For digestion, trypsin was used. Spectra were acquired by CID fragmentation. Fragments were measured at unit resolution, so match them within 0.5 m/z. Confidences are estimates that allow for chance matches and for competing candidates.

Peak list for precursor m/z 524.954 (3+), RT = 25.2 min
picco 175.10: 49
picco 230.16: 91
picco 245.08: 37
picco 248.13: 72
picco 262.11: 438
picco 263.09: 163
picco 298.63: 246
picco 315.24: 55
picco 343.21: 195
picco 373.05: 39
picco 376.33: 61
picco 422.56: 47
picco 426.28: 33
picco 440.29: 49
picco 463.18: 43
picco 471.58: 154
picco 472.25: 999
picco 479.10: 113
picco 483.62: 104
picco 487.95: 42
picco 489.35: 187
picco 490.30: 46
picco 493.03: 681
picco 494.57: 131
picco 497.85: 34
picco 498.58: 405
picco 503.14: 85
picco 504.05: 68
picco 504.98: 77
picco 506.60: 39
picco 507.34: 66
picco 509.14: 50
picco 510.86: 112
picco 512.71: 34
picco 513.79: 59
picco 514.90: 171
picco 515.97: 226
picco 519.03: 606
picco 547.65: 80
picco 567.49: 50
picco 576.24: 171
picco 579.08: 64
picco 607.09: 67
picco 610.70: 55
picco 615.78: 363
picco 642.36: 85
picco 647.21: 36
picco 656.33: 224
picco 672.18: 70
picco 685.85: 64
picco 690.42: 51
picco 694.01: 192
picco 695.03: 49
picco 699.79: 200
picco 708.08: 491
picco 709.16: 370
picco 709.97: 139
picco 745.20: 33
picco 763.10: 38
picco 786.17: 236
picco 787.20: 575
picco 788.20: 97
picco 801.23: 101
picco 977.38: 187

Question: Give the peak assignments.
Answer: 175.10: y1, 245.08: y2-17, 262.11: y2, 298.63: b3^2, 315.24: a1, 343.21: b1, 440.29: b2, 479.10: y4, 483.62: b7^2, 489.35: y9^2, 519.03: precursor-18^3, 547.65: b8^2, 576.24: b9^2, 615.78: y11^2, 656.33: b10^2, 699.79: b11^2, 977.38: y9

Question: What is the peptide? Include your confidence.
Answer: [TMT6plex]-IPRPSVSQGC[Carbamidomethyl]SR
Chance of being right: 99%
Other contenders: none found

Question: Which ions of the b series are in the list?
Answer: b1, b2, b3, b7, b8, b9, b10 and b11.

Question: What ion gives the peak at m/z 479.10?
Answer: The ion observed at m/z 479.10 is y4. It represents the last 4 residues (GCSR), charge 1+.